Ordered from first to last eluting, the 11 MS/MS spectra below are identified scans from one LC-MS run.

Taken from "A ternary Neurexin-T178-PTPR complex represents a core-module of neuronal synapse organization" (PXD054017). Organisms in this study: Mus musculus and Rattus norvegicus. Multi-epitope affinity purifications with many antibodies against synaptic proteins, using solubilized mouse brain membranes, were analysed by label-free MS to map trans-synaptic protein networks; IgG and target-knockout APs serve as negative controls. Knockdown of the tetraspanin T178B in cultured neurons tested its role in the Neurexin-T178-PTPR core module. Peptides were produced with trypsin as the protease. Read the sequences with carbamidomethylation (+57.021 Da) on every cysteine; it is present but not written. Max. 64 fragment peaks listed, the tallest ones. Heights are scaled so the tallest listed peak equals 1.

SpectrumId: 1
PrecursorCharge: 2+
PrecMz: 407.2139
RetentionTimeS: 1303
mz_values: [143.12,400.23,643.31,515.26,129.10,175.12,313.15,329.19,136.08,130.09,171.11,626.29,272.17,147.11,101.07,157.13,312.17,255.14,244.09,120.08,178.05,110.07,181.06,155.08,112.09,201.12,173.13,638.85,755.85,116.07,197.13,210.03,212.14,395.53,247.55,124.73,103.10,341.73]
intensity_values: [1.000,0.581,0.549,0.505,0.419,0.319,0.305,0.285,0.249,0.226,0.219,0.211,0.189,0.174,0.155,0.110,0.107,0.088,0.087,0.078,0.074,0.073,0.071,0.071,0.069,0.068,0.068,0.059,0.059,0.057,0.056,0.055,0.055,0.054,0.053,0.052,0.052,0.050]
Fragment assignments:
- y(1), 175.12
- y(2), 272.17
- y(3), 329.19
- y(4), 400.23
- y(5), 515.26
- y(6), 643.31
- b(2), 171.11
- y(2)-NH3, 255.14
- y(3)-NH3, 312.17
- y(6)-NH3, 626.29
- y(6)-H2O++, 313.15
- a(2), 143.12
- GP internal, 155.08
- QD internal, 244.09
- immonium Q, 101.07
- immonium R-NH3, 112.09
Call: GLQDAGPR 0.99
Chemical formula: C33H56N12O12 | Theoretical neutral mass: 812.4141 Da

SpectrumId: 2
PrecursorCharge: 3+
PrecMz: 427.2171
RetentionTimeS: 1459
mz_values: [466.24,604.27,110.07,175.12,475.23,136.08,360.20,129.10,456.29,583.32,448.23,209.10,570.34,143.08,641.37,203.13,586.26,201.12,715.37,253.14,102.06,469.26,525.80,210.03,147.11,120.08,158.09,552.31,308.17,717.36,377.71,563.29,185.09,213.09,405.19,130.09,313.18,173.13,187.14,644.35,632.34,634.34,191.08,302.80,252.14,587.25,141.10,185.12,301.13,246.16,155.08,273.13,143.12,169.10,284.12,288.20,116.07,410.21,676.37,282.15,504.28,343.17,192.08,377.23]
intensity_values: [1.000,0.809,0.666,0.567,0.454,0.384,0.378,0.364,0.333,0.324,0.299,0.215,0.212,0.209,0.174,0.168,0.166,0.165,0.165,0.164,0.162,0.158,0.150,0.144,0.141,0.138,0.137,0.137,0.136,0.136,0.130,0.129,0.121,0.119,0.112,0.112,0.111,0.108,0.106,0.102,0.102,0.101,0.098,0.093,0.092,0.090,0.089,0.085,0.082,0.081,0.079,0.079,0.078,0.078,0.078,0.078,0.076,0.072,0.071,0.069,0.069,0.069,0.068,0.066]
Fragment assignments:
- y(1), 175.12
- y(2), 246.16
- y(3), 360.20
- y(4), 475.23
- y(5), 604.27
- y(6), 717.36
- b(2), 209.10
- b(3), 308.17
- b(5), 466.24
- b(6), 563.29
- b(6)++, 282.15
- y(1)-NH3, 158.09
- y(3)-NH3, 343.17
- y(5)-H2O, 586.26
- b(5)-H2O, 448.23
- GP internal, 155.08
- VT-CO internal, 173.13
- VT internal, 201.12
- immonium E, 102.06
- immonium H, 110.07
Call: AHVTGPIEDNAR 0.99
Chemical formula: C53H86N18O19 | Theoretical neutral mass: 1278.6317 Da

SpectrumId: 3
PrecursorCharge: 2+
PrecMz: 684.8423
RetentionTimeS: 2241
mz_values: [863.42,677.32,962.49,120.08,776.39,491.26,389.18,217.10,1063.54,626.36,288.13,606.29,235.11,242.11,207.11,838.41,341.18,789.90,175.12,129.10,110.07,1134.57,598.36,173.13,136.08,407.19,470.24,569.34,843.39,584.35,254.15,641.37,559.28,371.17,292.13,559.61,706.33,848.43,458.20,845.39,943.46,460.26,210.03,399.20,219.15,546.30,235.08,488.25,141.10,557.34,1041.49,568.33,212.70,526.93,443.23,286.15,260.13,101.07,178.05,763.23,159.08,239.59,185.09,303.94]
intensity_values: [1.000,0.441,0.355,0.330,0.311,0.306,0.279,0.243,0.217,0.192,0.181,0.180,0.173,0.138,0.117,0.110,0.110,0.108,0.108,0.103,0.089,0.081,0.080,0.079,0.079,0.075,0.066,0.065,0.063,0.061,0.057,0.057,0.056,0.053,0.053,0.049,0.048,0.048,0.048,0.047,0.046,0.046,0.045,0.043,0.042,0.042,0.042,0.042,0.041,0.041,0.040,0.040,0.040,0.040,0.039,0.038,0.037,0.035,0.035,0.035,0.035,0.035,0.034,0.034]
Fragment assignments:
- y(1), 175.12
- y(4), 491.26
- y(5), 606.29
- y(6), 677.32
- y(7), 776.39
- y(8), 863.42
- y(9), 962.49
- y(10), 1063.54
- y(11), 1134.57
- b(2), 235.11
- b(4), 407.19
- y(2)-NH3, 286.15
- y(11)-NH3++, 559.28
- b(2)-H2O, 217.10
- b(3)-H2O, 288.13
- b(4)-H2O, 389.18
- b(5)-H2O, 488.25
- a(2), 207.11
- SA internal, 159.08
- SAT-H2O internal, 242.11
- SAT internal, 260.13
- immonium Q, 101.07
- immonium F, 120.08
Call: FSATVSVADTSQR 0.99
Chemical formula: C57H93N17O22 | Theoretical neutral mass: 1367.6681 Da

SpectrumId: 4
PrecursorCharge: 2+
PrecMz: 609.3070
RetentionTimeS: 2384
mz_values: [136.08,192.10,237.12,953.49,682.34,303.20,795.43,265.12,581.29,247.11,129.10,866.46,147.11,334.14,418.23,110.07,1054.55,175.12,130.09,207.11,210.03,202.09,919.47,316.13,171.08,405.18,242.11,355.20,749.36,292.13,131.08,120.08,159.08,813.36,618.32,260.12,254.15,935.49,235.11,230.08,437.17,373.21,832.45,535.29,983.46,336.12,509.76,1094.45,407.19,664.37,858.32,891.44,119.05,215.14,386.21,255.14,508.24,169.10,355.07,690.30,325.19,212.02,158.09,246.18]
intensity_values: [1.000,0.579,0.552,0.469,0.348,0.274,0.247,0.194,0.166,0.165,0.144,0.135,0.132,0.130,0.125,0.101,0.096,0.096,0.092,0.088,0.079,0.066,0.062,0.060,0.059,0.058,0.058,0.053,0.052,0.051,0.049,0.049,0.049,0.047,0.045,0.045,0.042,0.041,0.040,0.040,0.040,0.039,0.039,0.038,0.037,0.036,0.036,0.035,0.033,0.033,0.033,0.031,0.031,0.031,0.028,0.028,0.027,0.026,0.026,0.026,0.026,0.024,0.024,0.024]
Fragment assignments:
- y(1), 147.11
- y(2), 246.18
- y(3), 303.20
- y(4), 418.23
- y(5), 581.29
- y(6), 682.34
- y(7), 795.43
- y(8), 866.46
- y(9), 953.49
- y(10), 1054.55
- b(2), 265.12
- y(1)-H2O, 129.10
- y(1)-NH3, 130.09
- y(9)-H2O, 935.49
- b(2)-H2O, 247.11
- b(3)-H2O, 334.14
- b(4)-H2O, 405.18
- a(2), 237.12
- SA-CO internal, 131.08
- SA internal, 159.08
- LT internal, 215.14
- TSA-H2O internal, 242.11
- TSA internal, 260.12
- YDG internal, 336.12
- TSAL internal, 373.21
- TYDG internal, 437.17
- immonium Y, 136.08
Call: YTSALTYDGVK 0.99
Chemical formula: C55H84N12O19 | Theoretical neutral mass: 1216.5976 Da

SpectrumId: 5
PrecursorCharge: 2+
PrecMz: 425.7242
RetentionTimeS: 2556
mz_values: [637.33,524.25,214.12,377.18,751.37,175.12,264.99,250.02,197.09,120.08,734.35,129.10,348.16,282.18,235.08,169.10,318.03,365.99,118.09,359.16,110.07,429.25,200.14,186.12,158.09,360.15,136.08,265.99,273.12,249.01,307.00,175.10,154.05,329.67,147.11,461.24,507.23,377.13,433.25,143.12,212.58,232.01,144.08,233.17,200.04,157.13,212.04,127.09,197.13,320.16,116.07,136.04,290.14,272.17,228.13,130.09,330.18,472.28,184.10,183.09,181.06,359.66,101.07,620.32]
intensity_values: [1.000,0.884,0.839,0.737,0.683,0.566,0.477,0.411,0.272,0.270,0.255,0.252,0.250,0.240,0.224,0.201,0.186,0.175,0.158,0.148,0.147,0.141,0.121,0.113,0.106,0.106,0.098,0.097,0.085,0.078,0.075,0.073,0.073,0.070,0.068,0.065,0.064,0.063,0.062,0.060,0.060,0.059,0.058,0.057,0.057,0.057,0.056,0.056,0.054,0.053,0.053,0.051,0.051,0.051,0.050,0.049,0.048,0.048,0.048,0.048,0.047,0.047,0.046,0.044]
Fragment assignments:
- y(1), 175.12
- y(2), 290.14
- y(3), 377.18
- y(4), 524.25
- y(5), 637.33
- y(6), 751.37
- b(2), 214.12
- y(1)-NH3, 158.09
- y(2)-NH3, 273.12
- y(3)-NH3, 360.15
- y(4)-NH3, 507.23
- y(6)-NH3, 734.35
- b(2)-NH3, 197.09
- a(2), 186.12
- NL-CO internal, 200.14
- NL internal, 228.13
- immonium F, 120.08
Call: VNLFSDR 0.99
Chemical formula: C37H59N11O12 | Theoretical neutral mass: 849.4345 Da

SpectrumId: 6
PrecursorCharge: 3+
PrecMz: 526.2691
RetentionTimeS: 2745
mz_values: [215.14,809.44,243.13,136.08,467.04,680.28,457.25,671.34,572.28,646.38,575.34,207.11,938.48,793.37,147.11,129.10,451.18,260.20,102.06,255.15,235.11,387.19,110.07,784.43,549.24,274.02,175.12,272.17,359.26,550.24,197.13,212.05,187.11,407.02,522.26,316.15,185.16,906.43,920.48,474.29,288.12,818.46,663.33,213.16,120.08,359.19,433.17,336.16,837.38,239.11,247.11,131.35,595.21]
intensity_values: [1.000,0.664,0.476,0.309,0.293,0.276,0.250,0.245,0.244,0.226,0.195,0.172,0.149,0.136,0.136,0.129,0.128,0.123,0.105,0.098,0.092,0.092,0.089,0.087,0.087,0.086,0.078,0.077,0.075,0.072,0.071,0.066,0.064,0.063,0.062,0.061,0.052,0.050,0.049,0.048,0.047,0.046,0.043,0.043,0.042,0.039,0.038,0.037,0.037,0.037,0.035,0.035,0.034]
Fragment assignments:
- y(1), 175.12
- y(2), 272.17
- y(4), 457.25
- y(5), 572.28
- y(6), 671.34
- y(7), 784.43
- b(6), 549.24
- b(7), 680.28
- b(8), 793.37
- b(9), 906.43
- y(2)-NH3, 255.15
- immonium H, 110.07
Call: AHGPDAMILVDGQPR 0.99
Chemical formula: C67H109N21O21S | Theoretical neutral mass: 1575.7828 Da
Looks chimeric with: LEYATDVLK, charge 2, m/z 526.29; its peaks: y(1) 147.11, b(2) 243.13, y(2) 260.20, y(3) 359.26, y(4) 474.29, y(5) 575.34, y(6) 646.38, y(7) 809.44, y(8) 938.48

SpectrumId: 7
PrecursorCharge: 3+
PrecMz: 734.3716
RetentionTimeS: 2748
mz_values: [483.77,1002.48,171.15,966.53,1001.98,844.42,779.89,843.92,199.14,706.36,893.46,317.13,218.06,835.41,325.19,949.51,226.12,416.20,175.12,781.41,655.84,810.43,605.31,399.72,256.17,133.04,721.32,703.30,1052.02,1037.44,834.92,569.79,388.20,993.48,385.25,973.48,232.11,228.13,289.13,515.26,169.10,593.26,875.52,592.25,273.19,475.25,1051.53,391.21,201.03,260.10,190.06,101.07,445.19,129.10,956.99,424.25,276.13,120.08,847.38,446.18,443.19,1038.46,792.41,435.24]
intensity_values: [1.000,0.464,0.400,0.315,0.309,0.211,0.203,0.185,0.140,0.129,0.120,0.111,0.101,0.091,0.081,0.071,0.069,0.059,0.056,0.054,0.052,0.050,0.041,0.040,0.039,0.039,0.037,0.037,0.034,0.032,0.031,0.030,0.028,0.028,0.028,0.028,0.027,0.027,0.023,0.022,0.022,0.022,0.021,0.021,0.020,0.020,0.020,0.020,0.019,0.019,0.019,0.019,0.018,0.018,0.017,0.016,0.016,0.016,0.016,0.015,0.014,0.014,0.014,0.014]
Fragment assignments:
- y(1), 175.12
- y(3), 385.25
- y(6)++, 399.72
- y(7)++, 435.24
- y(8), 966.53
- y(8)++, 483.77
- y(10)++, 569.79
- y(11)++, 605.31
- y(12)++, 655.84
- y(13)++, 706.36
- y(14)++, 779.89
- y(15)++, 843.92
- y(16)++, 893.46
- y(18)++, 1001.98
- y(19)++, 1051.53
- b(2), 199.14
- b(3), 256.17
- b(4), 416.20
- b(5), 515.26
- y(6)-NH3, 781.41
- y(6)-NH3++, 391.21
- y(8)-NH3, 949.51
- y(8)-NH3++, 475.25
- y(15)-H2O++, 834.92
- y(15)-NH3++, 835.41
- a(2), 171.15
- a(4), 388.20
- PA internal, 169.10
- GC-CO internal, 190.06
- GC internal, 218.06
- VQ internal, 228.13
- CV-CO internal, 232.11
- CV internal, 260.10
- QF internal, 276.13
- VGC internal, 317.13
- GCVQ internal, 445.19
- immonium Q, 101.07
- immonium F, 120.08
- immonium C(cam), 133.04
- y(15)++ 13C, 844.42
- y(18)++ 13C, 1002.48
- y(19)++ 13C, 1052.02
Call: VVGCVQFTTAGDPAPCRPLR 0.99
Chemical formula: C94H153N29O28S2 | Theoretical neutral mass: 2200.0881 Da

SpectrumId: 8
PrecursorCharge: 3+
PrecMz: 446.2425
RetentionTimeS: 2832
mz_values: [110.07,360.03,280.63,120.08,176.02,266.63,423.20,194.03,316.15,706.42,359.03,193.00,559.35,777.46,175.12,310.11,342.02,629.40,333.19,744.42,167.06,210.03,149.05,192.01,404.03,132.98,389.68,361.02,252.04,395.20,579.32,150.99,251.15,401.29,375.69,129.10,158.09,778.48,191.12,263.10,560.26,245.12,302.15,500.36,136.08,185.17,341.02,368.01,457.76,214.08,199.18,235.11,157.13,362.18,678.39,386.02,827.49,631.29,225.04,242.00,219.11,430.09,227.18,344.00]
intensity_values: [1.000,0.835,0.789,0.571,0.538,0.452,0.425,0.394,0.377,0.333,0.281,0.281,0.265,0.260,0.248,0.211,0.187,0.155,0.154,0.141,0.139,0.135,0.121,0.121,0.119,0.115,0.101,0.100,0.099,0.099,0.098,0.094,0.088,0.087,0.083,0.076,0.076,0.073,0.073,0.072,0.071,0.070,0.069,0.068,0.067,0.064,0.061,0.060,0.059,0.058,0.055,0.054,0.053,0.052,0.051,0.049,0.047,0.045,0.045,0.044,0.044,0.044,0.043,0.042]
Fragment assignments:
- y(1), 175.12
- y(3), 333.19
- y(5), 559.35
- y(6), 706.42
- y(7), 777.46
- y(8)++, 457.76
- b(3), 310.11
- b(4), 423.20
- b(5), 560.26
- b(5)++, 280.63
- b(6), 631.29
- b(6)++, 316.15
- b(7)++, 389.68
- y(1)-NH3, 158.09
- y(2)-NH3, 245.12
- a(4), 395.20
- AF-CO internal, 191.12
- LL-CO internal, 199.18
- AF internal, 219.11
- LL internal, 227.18
- LH internal, 251.15
- immonium H, 110.07
- immonium F, 120.08
Call: HGDLHAFLLASR 0.99
Chemical formula: C60H93N19O16 | Theoretical neutral mass: 1335.7048 Da

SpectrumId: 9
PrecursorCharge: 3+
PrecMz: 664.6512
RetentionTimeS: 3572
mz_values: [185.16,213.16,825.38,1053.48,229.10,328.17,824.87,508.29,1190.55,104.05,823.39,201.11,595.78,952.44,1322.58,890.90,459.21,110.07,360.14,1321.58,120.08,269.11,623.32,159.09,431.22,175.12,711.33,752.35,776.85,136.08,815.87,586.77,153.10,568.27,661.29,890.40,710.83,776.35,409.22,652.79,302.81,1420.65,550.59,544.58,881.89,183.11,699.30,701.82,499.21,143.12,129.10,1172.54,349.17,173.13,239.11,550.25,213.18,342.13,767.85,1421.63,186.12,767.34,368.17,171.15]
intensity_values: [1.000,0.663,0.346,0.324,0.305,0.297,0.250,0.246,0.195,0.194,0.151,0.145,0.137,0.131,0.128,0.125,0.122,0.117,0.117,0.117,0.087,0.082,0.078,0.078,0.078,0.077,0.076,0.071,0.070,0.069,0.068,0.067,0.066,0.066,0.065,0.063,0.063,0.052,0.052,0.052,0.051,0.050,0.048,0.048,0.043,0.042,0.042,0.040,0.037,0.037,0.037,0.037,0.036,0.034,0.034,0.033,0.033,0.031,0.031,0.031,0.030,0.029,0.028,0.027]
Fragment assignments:
- y(1), 175.12
- y(3), 409.22
- y(4), 508.29
- y(5), 623.32
- y(6), 752.35
- y(7), 823.39
- y(8), 952.44
- y(9), 1053.48
- y(10), 1190.55
- y(10)++, 595.78
- y(11), 1321.58
- y(11)++, 661.29
- y(12), 1420.65
- y(12)++, 710.83
- y(13)++, 776.35
- y(14)++, 824.87
- y(14)+++, 550.25
- y(15)++, 890.40
- b(2), 213.16
- y(6)-NH3++, 368.17
- y(10)-H2O++, 586.77
- y(12)-H2O++, 701.82
- y(13)-H2O++, 767.34
- y(14)-H2O++, 815.87
- a(2), 185.16
- MP-CO internal, 201.11
- MP internal, 229.10
- HT internal, 239.11
- MH internal, 269.11
- PMV internal, 328.17
- MPM internal, 360.14
- MPMV internal, 459.21
- immonium M, 104.05
- immonium H, 110.07
- immonium F, 120.08
- y(14)+++ 13C, 550.59
- y(12)++ 13C, 711.33
- y(13)++ 13C, 776.85
- y(14)++ 13C, 825.38
- y(15)++ 13C, 890.90
- y(11) 13C, 1322.58
Call: VIMPMVMHTEAEDVSFR 0.99
Chemical formula: C86H138N22O26S3 | Theoretical neutral mass: 1990.9315 Da

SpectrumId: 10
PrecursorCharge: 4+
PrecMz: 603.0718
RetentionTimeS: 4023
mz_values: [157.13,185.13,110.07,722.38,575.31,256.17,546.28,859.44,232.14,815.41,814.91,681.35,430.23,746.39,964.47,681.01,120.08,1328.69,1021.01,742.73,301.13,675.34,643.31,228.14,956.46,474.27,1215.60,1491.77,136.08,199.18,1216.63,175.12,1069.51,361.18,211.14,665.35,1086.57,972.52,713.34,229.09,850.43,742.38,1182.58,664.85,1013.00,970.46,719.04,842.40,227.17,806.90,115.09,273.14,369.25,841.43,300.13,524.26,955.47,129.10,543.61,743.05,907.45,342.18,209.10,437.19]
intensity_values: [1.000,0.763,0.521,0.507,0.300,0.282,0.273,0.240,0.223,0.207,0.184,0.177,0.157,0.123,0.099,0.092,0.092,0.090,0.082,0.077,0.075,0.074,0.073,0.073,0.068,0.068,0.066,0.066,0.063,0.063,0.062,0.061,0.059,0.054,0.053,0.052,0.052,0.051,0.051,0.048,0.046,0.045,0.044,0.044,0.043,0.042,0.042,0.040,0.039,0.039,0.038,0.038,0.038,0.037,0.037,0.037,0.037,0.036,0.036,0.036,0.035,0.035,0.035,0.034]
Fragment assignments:
- y(1), 175.12
- y(2), 232.14
- y(3), 361.18
- y(4), 474.27
- y(5), 575.31
- y(6), 722.38
- y(7), 859.44
- y(7)++, 430.23
- y(8), 972.52
- y(9), 1086.57
- y(10), 1215.60
- y(11), 1328.69
- y(11)++, 664.85
- y(12), 1491.77
- y(12)++, 746.39
- y(13)++, 814.91
- y(13)+++, 543.61
- y(14)++, 850.43
- y(15)++, 907.45
- y(16)++, 964.47
- y(16)+++, 643.31
- y(17)++, 1021.01
- y(17)+++, 681.01
- y(19)+++, 742.38
- b(2), 185.13
- b(3), 256.17
- b(4), 369.25
- y(7)-H2O, 841.43
- y(16)-H2O++, 955.47
- a(2), 157.13
- IL-CO internal, 199.18
- AH internal, 209.10
- IL internal, 227.17
- LN internal, 228.14
- NN internal, 229.09
- HY-CO internal, 273.14
- NNA internal, 300.13
- HY internal, 301.13
- LNN internal, 342.18
- NNAH internal, 437.19
- immonium H, 110.07
- immonium F, 120.08
- immonium Y, 136.08
- y(17)+++ 13C, 681.35
- y(13)++ 13C, 815.41
Call: LAAILNNAHYLENLHFTIEGR 0.99
Chemical formula: C109H169N31O31 | Theoretical neutral mass: 2408.2601 Da

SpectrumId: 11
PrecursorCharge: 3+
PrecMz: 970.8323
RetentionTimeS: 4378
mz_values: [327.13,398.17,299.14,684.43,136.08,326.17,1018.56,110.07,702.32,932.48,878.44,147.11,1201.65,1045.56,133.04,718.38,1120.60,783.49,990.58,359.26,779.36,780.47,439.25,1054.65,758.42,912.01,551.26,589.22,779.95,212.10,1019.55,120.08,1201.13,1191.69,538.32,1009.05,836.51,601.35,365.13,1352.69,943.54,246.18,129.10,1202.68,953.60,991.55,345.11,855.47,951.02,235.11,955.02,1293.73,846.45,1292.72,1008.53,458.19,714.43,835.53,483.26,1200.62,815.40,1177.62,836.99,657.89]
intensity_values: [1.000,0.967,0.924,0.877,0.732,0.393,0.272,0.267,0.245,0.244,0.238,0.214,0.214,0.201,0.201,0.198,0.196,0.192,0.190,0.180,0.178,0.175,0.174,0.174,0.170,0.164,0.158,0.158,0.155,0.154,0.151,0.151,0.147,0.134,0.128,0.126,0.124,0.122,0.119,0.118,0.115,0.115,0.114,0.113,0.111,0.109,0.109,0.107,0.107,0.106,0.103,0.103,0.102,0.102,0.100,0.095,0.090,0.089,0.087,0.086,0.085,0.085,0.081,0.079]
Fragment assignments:
- y(1), 147.11
- y(2), 246.18
- y(3), 359.26
- y(6), 684.43
- y(7), 783.49
- y(9), 953.60
- y(10), 1054.65
- y(16)++, 855.47
- y(17)++, 912.01
- y(20)++, 1018.56
- y(22)++, 1120.60
- y(23)++, 1200.62
- b(2), 327.13
- b(3), 398.17
- y(1)-H2O, 129.10
- a(2), 299.14
- YA internal, 235.11
- PLD internal, 326.17
- CGF internal, 365.13
- PLDL internal, 439.25
- PLDLV internal, 538.32
- immonium H, 110.07
- immonium F, 120.08
- immonium C(cam), 133.04
- immonium Y, 136.08
- y(23)++ 13C, 1201.13
Call: YYALCGFGGVLSCGLTHTAVVPLDLVK 0.99
Chemical formula: C133H208N32O37S2 | Theoretical neutral mass: 2909.4820 Da